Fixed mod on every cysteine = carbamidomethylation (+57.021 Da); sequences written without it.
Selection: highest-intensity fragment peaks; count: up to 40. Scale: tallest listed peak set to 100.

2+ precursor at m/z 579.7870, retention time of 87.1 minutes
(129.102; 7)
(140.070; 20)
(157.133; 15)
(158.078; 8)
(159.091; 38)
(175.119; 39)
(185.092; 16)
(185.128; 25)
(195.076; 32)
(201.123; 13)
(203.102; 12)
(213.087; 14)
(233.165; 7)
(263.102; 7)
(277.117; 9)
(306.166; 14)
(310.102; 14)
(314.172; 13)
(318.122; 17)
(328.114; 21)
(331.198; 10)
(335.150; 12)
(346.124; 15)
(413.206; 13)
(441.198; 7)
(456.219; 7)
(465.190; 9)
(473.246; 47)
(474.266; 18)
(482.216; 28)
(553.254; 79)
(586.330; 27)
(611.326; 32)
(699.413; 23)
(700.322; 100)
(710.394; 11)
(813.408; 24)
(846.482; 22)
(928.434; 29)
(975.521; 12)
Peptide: FDWVHAIDR
Assignment confidence: secure, 99%
Close rivals: none found
Modified residues: none
Formula: C54H75N15O14
Backbone bonds with an ion: 5 of 8
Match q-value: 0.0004
Peptide ends: one end was not made by the enzyme
Residues the ladder does not order: F1-D2, A6-D8
Fragment matches: y1 175.119, Imm-W 159.091, y5 611.326, y4 474.266, y5++ 306.166, y6 710.394, b2 263.102

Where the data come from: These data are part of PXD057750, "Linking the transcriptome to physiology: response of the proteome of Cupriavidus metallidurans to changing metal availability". Species: Cupriavidus metallidurans CH34. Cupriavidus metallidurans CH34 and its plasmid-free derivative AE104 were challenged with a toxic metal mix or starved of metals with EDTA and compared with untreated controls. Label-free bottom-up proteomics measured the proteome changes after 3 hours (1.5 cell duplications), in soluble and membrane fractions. Recorded for this sample: medium: Tris-buffered mineral salt medium with sodium gluconate. Peptides were produced with trypsin as the protease. The instrument was Orbitrap Exploris 480, and the fragmentation method was HCD.